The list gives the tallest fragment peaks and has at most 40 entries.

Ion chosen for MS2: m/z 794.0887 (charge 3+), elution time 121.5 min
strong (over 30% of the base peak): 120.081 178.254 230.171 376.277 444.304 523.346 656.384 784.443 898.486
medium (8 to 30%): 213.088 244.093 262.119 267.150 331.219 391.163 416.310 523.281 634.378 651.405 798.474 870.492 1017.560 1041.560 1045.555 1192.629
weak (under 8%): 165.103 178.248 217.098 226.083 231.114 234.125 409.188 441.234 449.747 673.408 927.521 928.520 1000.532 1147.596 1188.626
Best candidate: [+229.1629]-TLPDQNFFFNEFQFK[+229.1629]
How sure: almost certain, 99%
Molecular formula: C109[13C]8H164N22[15N]2O29
Error: +5.8 ppm
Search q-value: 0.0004
From protein: DEAD/DEAH box helicase domain protein (Dhaf_3073, B8G035)
Residues: 578-592
Precursor neutral mass: 2379.244 Da
Residues whose order the peaks leave open: P3-D4
Explained peaks:
imm(F) 120.081
b2+ 444.304
b6+ 898.486
y2+ 523.346
y1+ 376.277
b4+ 656.384
b5+ 784.443
cleaved tag 230.171
y3+ 651.405
y4+ 798.474
b7+ 1045.555
b1+ 331.219
y6+ 1041.560
a7+ 1017.560
b8+ 1192.629
y3-NH3+ 634.378
a6+ 870.492
int FNE 391.163
int DQ 244.093
a2+ 416.310
int NF 262.119
int PD 213.088
int NF-CO 234.125
y7+ 1188.626
int NFF 409.188
y5+ 927.521

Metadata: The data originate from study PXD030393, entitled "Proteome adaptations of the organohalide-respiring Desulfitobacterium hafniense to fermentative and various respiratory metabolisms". The sample under study is from Desulfitobacterium hafniense DCB-2. Experimental condition: strain: DCB-2; material: cells; extract: OFF-Gel peptide fraction; fraction: 02. Enzyme: trypsin. Fragment spectra were generated by HCD and measured on Orbitrap Fusion Lumos.